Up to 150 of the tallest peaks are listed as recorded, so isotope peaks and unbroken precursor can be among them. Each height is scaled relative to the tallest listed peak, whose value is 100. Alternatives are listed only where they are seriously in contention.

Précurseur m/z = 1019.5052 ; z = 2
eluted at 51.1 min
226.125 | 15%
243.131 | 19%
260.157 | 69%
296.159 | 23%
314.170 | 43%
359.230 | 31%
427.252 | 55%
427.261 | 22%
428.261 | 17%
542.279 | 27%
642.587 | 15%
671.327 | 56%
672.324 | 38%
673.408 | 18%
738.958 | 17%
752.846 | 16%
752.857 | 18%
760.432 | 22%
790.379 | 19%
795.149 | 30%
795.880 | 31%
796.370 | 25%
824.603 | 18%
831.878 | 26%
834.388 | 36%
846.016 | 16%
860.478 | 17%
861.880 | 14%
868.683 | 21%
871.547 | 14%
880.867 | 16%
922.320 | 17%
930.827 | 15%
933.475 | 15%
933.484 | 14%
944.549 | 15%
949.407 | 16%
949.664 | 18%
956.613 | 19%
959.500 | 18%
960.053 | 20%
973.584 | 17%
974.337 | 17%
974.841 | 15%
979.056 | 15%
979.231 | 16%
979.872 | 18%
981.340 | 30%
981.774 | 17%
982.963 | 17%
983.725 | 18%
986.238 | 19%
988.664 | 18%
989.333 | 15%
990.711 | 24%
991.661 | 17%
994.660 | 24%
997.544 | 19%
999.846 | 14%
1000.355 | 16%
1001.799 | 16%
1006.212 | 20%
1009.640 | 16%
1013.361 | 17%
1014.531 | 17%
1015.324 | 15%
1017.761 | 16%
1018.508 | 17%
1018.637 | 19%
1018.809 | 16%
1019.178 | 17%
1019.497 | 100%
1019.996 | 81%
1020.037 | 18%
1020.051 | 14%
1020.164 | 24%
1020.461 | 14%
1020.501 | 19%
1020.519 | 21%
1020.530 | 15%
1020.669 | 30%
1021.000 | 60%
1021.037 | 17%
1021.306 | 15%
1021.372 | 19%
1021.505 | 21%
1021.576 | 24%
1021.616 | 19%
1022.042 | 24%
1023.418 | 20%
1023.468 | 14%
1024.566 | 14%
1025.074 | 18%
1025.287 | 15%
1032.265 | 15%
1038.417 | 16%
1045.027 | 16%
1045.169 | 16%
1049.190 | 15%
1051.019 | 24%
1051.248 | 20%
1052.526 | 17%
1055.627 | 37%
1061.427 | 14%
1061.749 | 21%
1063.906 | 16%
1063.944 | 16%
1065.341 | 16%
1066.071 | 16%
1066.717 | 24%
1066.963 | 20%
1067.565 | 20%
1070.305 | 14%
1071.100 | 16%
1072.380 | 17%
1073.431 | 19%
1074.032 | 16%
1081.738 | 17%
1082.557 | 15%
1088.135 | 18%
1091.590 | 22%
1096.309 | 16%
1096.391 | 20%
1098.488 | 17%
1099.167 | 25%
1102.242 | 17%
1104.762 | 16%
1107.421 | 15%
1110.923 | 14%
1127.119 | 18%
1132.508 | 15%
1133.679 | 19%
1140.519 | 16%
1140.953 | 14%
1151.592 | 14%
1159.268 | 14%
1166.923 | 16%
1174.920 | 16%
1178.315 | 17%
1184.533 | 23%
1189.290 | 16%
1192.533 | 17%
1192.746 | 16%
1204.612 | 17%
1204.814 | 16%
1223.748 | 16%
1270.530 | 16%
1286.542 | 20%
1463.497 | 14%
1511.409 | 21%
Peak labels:
260.157  y2 +LQ
359.230  y3 +V
673.408  y6 +RSA
760.432  y7 +S
1204.612  y11
314.170  b3 +[Acetyl]-ASI
427.252  b4 +L
542.279  b5 +D
671.327  b6 +E
834.388  b7 +Y
243.131  y2-NH3
296.159  b3-H2O
752.846  b13-NH3²⁺
795.880  b14-H2O²⁺
796.370  b14-NH3²⁺
831.878  b15-NH3²⁺
1019.497  prec²⁺
1019.996  prec²⁺ iso1
Call: [Acetyl]-ASILDEYEDSLSRSAVLQ, probability 0.99
Modifications: acetylation on the N-terminus | Formula: C87H140N22O34 | Precursor error: +2.8 ppm | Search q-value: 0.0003 | Source protein: Vacuolar protein sorting-associated protein 18 homolog (Vps18, Q8R307)

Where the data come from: Biological source: Mus musculus. Endogenous peptide extraction from mouse plasma (6 µL equivalent) and organs (400 µg equivalent); timsTOF HT LC-MS with DDA and DIA acquisition; some liver DDA runs compare precursor charge ranges 1-5 and 2-5. Sample conditions: material: kidney; extract: endogenous peptide extract. Peptides analyzed as is, no protease digest. Spectrometer: timsTOF HT.